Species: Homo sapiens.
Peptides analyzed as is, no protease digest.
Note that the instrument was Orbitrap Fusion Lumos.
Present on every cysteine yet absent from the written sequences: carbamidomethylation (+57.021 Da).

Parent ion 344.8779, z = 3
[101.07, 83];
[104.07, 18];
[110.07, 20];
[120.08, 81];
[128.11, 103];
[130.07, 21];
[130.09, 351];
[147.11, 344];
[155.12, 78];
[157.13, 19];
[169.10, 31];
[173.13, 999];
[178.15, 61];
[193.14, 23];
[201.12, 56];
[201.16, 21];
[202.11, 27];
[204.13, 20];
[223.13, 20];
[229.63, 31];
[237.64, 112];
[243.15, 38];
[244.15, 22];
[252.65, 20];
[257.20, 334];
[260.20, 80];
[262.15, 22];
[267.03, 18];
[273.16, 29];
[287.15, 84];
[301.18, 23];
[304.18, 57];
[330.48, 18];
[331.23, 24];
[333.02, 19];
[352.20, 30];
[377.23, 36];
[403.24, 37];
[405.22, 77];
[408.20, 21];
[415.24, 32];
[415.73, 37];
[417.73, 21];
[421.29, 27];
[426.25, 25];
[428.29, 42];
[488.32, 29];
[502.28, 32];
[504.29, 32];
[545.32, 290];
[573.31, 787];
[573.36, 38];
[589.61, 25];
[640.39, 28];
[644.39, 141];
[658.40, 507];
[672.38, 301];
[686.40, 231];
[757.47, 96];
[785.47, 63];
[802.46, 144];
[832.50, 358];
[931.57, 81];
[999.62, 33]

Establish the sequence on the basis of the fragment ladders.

The uncharged mass of the precursor at m/z 344.8779 (3+) is 1031.612 Da.

y ladder (C-terminus first), start = water + proton (19.018):
y1 147.11: +128.09 = K
y2 260.20: +113.09 = L/I
y3 331.23: +71.03 = A
y4 428.29: +97.06 = P
y(n) 832.50: +404.21 = a stretch of undetermined residues
y(n) 931.57: +99.07 = V
Remaining mass between the last y ion and MH+: 101.05 = T

b series from the N-terminal end, starting value H+ (1.007):
b2 201.12: +200.11 = a gap consistent with L/I + S, or T + V
b4 504.29: +303.17 = a gap consistent with F + R

Between the cleavages of b 504.29 and y 428.29, by the precursor mass: 101.05 = T

Reading, N- to C-terminus: TV<303.17>TPALK (unresolved stretches are given as masses). L = Leu or Ile.

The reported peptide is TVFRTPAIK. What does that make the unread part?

303.17 = FR (calculated 303.170)
Whole peptide: calculated 1031.613 Da, measured 1031.612.

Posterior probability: 99%
Interpreted peaks: 173.13: a2; 832.50: y7; 130.09: y1-NH3; 147.11: y1; 931.57: y8; 120.08: immonium F; 260.20: y2; 405.22: internal FRT; 201.12: b2; 428.29: y4; 403.24: internal VFR; 504.29: b4; 502.28: internal FRTP; 426.25: internal RTPA; 331.23: y3; 252.65: b4²⁺